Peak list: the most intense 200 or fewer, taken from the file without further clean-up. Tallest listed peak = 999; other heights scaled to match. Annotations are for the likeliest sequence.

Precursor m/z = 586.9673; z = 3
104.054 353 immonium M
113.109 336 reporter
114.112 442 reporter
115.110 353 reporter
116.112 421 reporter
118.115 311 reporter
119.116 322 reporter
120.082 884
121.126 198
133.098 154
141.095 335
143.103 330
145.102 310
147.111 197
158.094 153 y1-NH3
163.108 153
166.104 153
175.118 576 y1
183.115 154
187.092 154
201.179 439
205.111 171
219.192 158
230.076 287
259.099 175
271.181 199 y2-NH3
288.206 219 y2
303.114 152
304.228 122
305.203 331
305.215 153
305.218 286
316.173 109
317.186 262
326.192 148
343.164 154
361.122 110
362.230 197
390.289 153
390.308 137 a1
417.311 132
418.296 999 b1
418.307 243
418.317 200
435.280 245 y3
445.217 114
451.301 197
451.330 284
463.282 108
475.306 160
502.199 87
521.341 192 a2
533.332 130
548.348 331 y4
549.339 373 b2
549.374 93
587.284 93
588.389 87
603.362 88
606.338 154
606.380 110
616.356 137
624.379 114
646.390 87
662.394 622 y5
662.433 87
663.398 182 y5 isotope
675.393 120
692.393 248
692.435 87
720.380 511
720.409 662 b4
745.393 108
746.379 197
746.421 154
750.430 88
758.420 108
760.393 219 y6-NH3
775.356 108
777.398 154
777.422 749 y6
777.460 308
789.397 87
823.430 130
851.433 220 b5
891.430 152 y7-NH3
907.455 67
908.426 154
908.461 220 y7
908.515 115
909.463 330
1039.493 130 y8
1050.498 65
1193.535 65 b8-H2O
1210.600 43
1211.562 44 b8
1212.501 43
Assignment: [iTRAQ8plex]-IMGNMMDNLFLR - near certain
PTMs: an iTRAQ 8-plex tag on the N-terminus; Precursor mass error: -7.5 ppm; Matched intensity: 43%; Bonds covered: 10 of 11; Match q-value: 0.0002; Order taken from the database: G3-N4

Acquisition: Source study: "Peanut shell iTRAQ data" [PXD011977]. Origin (species): Arachis hypogaea. Experimental condition: run type: fraction series; material: shell; extract: high-pH reversed-phase peptide fraction; itraq channels: mixed treatment conditions. The enzyme used for digestion was trypsin. Which instrument? TripleTOF 5600.